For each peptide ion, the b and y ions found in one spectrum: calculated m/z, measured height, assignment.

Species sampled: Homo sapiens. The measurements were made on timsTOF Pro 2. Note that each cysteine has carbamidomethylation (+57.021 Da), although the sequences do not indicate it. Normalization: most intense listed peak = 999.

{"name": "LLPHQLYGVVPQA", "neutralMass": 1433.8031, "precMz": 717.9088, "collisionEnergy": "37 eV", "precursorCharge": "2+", "mz_array": [315.166,589.346,1021.583,1120.651,865.493,218.114,922.515,461.287,414.235,702.430,733.388,1217.704], "intensity_array": [999,335,276,256,248,172,152,149,127,118,118,68], "label": ["y3","b5","b9","b10","b7","y2","b8","b4","y4","b6","y7","b11"]}

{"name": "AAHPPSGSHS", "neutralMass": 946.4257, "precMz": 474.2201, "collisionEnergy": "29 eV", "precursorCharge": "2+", "mz_array": [668.300,330.141,571.247,474.194,243.109,705.331,618.299,561.278,280.140,387.162,377.193], "intensity_array": [999,464,399,303,274,262,250,220,161,155,137], "label": ["y7","y3","y6","y5","y2","b8","b7","b6","b3","y4","b4"]}

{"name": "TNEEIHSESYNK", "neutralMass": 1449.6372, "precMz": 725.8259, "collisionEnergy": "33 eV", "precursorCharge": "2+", "mz_array": [727.326,261.156,474.183,345.140,1235.554,940.401,587.267,511.251,724.326,864.385,977.469,1190.496,1027.433], "intensity_array": [999,885,757,728,642,614,557,400,357,357,342,157,143], "label": ["y6","y2","b4","b3","y10","b8","b5","y4","b6","y7","y8","b10","b9"]}